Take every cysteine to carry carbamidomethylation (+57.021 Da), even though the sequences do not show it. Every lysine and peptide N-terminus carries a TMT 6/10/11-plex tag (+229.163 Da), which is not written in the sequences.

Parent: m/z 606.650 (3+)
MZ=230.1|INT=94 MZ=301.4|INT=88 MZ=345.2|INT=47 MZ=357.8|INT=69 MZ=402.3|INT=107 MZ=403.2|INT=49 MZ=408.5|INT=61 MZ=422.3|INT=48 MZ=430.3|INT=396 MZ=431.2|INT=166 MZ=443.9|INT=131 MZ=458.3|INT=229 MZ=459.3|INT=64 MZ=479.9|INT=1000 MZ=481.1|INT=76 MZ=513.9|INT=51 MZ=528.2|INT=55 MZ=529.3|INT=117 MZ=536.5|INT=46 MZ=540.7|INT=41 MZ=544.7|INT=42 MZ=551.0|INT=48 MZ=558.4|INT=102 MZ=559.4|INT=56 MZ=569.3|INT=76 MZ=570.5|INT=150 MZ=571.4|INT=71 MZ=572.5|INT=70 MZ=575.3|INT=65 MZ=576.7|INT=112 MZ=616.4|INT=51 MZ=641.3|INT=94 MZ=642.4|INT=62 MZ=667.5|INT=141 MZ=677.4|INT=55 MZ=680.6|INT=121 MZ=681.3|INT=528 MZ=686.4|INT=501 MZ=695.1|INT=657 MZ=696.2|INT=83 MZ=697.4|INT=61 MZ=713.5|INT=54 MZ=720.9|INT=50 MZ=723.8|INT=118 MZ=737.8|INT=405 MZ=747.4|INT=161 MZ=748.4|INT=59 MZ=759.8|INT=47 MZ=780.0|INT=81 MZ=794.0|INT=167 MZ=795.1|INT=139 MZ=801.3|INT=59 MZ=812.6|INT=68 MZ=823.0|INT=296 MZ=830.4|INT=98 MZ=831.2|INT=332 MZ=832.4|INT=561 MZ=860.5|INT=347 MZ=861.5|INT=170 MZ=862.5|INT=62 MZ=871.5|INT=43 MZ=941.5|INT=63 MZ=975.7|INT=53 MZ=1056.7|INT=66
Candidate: AEQREDLCELLGR
Estimated probability: 99%
Monoisotopic mass: 1816.9304 Da; Cleavages seen: 11 of 12; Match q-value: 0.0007; Precursor neutral mass: 1816.928 Da
Peak assignments:
ion	m/z
b1+	301.4
y3+	345.2
b4++	357.8
a2+	402.3
b2+	430.3
y4+	458.3
y4+ M+1	459.3
b6++	479.9
b7++	536.5
b3+	558.4
y5-H2O+	569.3
b8++	616.4
b9++	681.3
y11++	695.1
b10++	737.8
y6+	747.4
y6+ M+1	748.4
b11++	794.0
y7+	860.5
y7+ M+1	861.5
b6-NH3+	941.5
y8+	975.7

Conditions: The sample analysed here came from Pelagomonas calceolata. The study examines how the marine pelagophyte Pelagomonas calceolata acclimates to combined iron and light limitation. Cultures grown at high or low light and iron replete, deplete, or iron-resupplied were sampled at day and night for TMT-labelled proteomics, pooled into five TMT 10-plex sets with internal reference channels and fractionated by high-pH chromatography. Experimental condition: strain: CCMP1756; material: cells; medium: Aquil synthetic seawater; mixed conditions: iron replete, deplete and resupply at high and low light, day and night, plus pooled reference; fraction: 3. Digestion was done with trypsin. Recorded with CID fragmentation (instrument: LTQ Orbitrap Velos). Low-resolution MS/MS; allow 0.5 m/z on fragment masses.